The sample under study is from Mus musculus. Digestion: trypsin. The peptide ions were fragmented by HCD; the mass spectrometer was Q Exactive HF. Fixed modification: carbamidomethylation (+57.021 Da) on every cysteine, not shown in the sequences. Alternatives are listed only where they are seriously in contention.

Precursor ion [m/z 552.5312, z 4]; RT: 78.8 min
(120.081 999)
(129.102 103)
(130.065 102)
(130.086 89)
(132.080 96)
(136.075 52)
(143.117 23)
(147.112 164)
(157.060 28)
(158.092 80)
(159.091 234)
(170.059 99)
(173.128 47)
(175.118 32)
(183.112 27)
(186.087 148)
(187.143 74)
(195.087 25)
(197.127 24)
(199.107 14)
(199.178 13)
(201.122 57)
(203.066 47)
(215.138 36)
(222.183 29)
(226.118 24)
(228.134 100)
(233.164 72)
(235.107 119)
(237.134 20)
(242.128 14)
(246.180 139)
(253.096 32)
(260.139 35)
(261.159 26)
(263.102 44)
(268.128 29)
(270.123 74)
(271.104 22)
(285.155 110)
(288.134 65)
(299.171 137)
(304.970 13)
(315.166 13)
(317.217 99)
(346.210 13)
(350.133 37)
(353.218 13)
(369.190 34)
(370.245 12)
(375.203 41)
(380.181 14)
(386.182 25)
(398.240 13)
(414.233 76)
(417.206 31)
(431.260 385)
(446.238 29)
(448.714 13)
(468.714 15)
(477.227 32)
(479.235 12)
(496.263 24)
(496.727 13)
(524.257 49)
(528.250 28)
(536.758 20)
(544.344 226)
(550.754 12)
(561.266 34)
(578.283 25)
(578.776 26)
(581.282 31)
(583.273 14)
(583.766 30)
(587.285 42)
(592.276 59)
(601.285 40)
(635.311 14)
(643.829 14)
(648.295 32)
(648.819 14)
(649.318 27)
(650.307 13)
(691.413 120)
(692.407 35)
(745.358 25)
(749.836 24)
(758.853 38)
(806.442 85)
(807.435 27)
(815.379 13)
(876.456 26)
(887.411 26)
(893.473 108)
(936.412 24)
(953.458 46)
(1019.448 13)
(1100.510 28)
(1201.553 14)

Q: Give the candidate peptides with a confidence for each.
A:
1. WTVHGKEDFTLSDFINAVK (0.99)

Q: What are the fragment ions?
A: imm. F at 120.081 | y1-H2O at 129.102 | y1-NH3 at 130.086 | y1 at 147.112 | internal NA-CO at 158.092 | imm. W at 159.091 | internal TV-CO at 173.128 | internal TV-H2O at 183.112 | internal NA at 186.087 | internal TL-CO at 187.143 | internal HG at 195.087 | internal TL-H2O at 197.127 | internal TV at 201.122 | internal SD at 203.066 | internal TL at 215.138 | internal IN at 228.134 | internal FI-CO at 233.164 | internal DF-CO at 235.107 | internal VH at 237.134 | y2 at 246.180 | a2 at 260.139 | internal FI at 261.159 | internal DF at 263.102 | b2-H2O at 270.123 | internal NAV at 285.155 | b2 at 288.134 | internal INA at 299.171 | internal GKE at 315.166 | y3 at 317.217 | y6++ at 346.210 | internal SDF at 350.133 | b3-H2O at 369.190 | internal FIN at 375.203 | internal INAV at 398.240 | y4-NH3 at 414.233 | y4 at 431.260 | internal FINA at 446.238 | b8-NH3++ at 468.714 | b8++ at 477.227 | a4 at 496.263 | b4 at 524.257 | y5 at 544.344 | b9++ at 550.754 | b5 at 581.282 | b10-H2O++ at 592.276 | b10++ at 601.285 | b11-H2O++ at 648.819 | b11-NH3++ at 649.318 | y6 at 691.413 | b13++ at 758.853 | y7 at 806.442 | y8 at 893.473 | b8-NH3 at 936.412 | b9 at 1100.510 | b10 at 1201.553

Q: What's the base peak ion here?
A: The ion at m/z 120.081 is imm. F, corresponding to the immonium ion of phenylalanine.